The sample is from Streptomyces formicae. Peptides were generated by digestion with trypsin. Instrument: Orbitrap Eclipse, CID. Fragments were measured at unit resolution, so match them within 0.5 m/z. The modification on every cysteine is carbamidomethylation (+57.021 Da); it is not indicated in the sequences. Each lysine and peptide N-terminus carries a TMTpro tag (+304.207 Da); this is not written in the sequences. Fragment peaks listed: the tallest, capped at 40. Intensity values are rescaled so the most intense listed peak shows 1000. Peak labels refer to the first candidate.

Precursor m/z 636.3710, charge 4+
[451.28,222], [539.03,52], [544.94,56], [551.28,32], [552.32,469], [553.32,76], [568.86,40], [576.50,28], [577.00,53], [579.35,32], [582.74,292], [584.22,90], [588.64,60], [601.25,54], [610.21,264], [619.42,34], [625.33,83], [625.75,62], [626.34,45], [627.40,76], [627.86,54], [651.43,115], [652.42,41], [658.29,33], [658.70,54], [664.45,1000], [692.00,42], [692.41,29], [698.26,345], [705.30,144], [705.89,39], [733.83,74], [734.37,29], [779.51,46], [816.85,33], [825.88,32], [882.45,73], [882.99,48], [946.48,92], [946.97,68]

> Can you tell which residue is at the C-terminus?
Residue: lysine (K).

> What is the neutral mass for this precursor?
2541.455 Da, found by subtracting 1.00728 from the m/z and multiplying the difference by 4.

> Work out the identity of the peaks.
451.28 -> y1, 552.32 -> y2, 553.32 -> y2 isotope, 651.43 -> y3, 652.42 -> y3 isotope, 705.30 -> b8²⁺, 733.83 -> b9²⁺, 779.51 -> y4, 825.88 -> b11²⁺, 882.45 -> b12²⁺, 946.48 -> b13²⁺

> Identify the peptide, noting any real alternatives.
* VGQDKDGTGPSLQVTK | firm

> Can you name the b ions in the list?
b8, b9, b11, b12 and b13.

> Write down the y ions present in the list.
y1, y2, y3 and y4.